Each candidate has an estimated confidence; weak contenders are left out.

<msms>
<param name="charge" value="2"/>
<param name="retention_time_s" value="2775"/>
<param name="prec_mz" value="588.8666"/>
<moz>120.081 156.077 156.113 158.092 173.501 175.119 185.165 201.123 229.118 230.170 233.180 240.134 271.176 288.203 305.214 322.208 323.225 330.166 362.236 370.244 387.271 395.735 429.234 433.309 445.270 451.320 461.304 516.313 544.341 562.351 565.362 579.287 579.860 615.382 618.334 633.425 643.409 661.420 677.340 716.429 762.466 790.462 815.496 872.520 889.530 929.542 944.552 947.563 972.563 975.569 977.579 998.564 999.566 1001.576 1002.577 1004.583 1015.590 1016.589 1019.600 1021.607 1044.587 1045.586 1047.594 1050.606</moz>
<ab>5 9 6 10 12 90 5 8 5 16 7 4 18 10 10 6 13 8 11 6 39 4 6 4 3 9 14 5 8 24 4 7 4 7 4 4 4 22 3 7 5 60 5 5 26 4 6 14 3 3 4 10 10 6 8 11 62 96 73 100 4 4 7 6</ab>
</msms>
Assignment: (tmtpro)-GVTVEVIR, firm, 99%
Precursor error: -1.0 ppm
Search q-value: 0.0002
Taxon: Rattus norvegicus
Residues the ladder does not order: none
Marked peaks: 158.092 (y1-NH3), 175.119 (y1), 271.176 (y2-NH3), 288.203 (y2), 305.214 (intact tag), 330.166 (int(TVE)), 362.236 (b1), 370.244 (y3-NH3), 387.271 (y3), 429.234 (int(VTVE)), 433.309 (a2), 461.304 (b2), 516.313 (y4), 544.341 (b3-H2O), 562.351 (b3), 579.860 (precursor-H2O 2+), 615.382 (y5), 633.425 (a4), 643.409 (b4-H2O), 661.420 (b4), 716.429 (y6), 762.466 (a5), 790.462 (b5), 815.496 (y7), 889.530 (b6)

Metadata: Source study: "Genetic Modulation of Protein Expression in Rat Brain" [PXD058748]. The sample analysed here came from Rattus norvegicus. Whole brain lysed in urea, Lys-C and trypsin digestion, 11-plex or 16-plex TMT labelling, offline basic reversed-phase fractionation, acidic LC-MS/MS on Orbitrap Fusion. Conditions of this sample: material: whole brain. Proteolysis: trypsin. Recorded with HCD fragmentation (instrument: Orbitrap Fusion).